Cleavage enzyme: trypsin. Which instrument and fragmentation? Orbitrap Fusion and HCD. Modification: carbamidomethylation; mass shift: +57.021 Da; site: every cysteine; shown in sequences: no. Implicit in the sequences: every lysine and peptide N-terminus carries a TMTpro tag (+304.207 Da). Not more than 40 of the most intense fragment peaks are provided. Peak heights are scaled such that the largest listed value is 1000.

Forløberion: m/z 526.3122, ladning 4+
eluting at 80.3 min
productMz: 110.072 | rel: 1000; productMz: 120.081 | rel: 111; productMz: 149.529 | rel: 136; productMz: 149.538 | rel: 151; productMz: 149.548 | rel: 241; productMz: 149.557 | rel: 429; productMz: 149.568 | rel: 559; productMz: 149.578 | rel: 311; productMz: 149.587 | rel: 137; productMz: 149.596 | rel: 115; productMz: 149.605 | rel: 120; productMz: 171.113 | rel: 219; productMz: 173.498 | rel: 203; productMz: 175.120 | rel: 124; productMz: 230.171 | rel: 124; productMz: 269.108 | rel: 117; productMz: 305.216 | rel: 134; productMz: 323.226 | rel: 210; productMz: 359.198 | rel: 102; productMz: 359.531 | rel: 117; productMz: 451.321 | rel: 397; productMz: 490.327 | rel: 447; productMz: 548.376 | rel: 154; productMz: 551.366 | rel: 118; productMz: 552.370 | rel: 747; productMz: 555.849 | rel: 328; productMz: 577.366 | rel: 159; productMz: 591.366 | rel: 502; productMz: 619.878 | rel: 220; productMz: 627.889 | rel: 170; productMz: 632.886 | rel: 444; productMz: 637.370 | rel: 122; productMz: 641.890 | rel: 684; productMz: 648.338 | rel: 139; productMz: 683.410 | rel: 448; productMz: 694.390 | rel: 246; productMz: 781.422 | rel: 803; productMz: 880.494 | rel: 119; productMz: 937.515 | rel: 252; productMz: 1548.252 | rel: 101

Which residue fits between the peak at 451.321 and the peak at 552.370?
Observed difference: 101.049. Matching residue: threonine (T). Residue mass: 101.048.

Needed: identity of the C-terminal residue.
Lysine, written K.

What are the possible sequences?
KLEMATHMTK
P(correct): 0.99

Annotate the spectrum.
imm. H (110.07); int. HM (269.11); whole tag (305.22); y1 (451.32); b3++ (490.33); y2 (552.37); b4++ (555.85); b5++ (591.37); b6-H2O++ (632.89); b6++ (641.89); y3 (683.41)

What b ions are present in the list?
b3, b4, b5 and b6.

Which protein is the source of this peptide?
Switch-associated protein 70 (Swap70, Q6A028), residues 523 to 532.

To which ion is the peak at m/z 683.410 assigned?
You are looking at y3 at m/z 683.410, which corresponds to the last 3 residues (MTK), charge 1+.

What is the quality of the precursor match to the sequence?
-0.6 ppm, based on a calculated m/z of 526.3125.